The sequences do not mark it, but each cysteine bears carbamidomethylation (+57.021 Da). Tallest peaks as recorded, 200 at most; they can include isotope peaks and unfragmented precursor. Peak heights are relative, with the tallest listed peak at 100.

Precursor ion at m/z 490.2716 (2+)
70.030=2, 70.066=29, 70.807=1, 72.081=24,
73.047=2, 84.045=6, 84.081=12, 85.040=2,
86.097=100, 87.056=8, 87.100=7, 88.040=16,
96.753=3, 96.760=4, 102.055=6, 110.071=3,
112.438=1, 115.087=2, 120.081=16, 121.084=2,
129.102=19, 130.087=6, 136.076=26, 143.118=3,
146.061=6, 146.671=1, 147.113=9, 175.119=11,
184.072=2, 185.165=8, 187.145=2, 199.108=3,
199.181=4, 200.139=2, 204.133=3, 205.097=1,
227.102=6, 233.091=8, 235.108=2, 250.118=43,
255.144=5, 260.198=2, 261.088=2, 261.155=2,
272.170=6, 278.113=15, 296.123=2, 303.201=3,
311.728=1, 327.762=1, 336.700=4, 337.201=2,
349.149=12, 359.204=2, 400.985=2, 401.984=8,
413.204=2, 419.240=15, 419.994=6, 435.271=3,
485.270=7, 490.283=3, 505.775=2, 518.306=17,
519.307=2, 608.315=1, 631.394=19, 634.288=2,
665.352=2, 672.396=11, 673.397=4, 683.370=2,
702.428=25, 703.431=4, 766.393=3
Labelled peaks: [(86.097, "immonium L/I"), (250.118, "a2+"), (70.066, "immonium P"), (136.076, "immonium Y"), (702.428, "y6+"), (72.081, "immonium V"), (631.394, "y5+"), (518.306, "y4+"), (120.081, "immonium F"), (278.113, "b2+"), (419.240, "y3+"), (349.149, "b3+"), (175.119, "y1+"), (87.056, "a1+"), (87.100, "immonium L/I 13C"), (272.170, "y2+"), (255.144, "y2-NH3+"), (703.431, "y6+ 13C"), (519.307, "y4+ 13C"), (121.084, "immonium F 13C"), (261.088, "b2-NH3+"), (235.108, "internal YA")]
Match: NYALVFPR [confident]
Mods: none
Calculated mass: 978.5287 Da
Mass error: -0.1 ppm
Explained intensity: 64%
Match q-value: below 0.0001
Protein: Sarcosine dehydrogenase, mitochondrial (TRIADDRAFT_53512, B3RPF1)

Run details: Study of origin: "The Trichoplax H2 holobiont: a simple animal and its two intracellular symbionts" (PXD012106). Organism of origin: Trichoplax sp. H2. Sample conditions: material: whole animals. Digestion of the proteins employed trypsin. Acquisition details: instrument Q Exactive, fragmentation HCD.